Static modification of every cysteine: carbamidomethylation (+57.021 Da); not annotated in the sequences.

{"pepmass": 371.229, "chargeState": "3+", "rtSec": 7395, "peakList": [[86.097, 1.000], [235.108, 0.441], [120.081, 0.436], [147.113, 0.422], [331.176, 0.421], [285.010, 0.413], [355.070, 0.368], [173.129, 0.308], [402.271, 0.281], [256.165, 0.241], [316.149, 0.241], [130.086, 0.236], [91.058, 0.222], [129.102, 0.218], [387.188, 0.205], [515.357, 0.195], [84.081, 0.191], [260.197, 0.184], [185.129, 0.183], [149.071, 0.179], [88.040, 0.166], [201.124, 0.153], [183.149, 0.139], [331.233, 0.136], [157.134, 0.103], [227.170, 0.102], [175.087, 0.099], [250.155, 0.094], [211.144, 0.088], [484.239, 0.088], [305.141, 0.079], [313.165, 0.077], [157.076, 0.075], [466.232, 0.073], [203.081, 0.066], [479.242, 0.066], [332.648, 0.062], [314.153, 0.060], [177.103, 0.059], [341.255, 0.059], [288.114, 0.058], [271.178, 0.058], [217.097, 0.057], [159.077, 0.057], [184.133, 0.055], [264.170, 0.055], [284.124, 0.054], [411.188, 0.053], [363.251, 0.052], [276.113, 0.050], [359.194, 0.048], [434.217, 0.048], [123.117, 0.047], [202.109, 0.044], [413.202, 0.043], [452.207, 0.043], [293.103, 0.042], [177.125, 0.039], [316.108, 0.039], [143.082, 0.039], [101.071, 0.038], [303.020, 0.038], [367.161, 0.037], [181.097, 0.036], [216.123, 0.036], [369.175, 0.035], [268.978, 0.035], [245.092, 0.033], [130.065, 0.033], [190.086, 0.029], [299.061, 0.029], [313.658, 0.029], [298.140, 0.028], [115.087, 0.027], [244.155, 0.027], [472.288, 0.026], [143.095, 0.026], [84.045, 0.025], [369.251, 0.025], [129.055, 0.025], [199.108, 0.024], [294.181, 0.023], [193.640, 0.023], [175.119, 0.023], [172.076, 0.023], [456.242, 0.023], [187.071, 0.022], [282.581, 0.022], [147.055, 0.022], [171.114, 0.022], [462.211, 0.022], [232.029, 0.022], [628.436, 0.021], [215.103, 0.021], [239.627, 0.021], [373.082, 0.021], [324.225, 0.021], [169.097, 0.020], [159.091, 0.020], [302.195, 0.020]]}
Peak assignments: 147.113 -> y1 +K, 260.197 -> y2 +I, 331.233 -> y3 +A, 402.271 -> y4 +A, 515.357 -> y5 +L, 628.436 -> y6 +I, 363.251 -> y7^2 +P, 201.124 -> b2 +TV, 316.149 -> b3 +D, 387.188 -> b4 +A, 484.239 -> b5 +P, 129.102 -> y1-18, 130.086 -> y1-17, 298.140 -> b3-18, 369.175 -> b4-18, 466.232 -> b5-18, 173.129 -> a2, 359.194 -> a4, 456.242 -> a5, 256.165 -> int. LAA, 284.124 -> int. DAP, 369.251 -> int. ILAA, 84.081 -> immonium K-17, 86.097 -> immonium L/I, 88.040 -> immonium D
Plausible peptides:
* TVDAPILAAIK (high, 99%)
Theoretical neutral mass: 1110.6649 Da
Explained intensity: 45%
Backbone bonds with an ion: 9 of 10
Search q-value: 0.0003
From protein: Large ribosomal subunit protein eL6 (rpl-6, P47991)
Protein positions: 178-188
Residues whose order the peaks leave open: T1-V2

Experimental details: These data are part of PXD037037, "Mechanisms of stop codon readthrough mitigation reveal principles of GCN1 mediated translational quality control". Species listed for the study: Caenorhabditis elegans and Homo sapiens. Digested with trypsin. The instrument was Q Exactive HF, and the fragmentation method was HCD.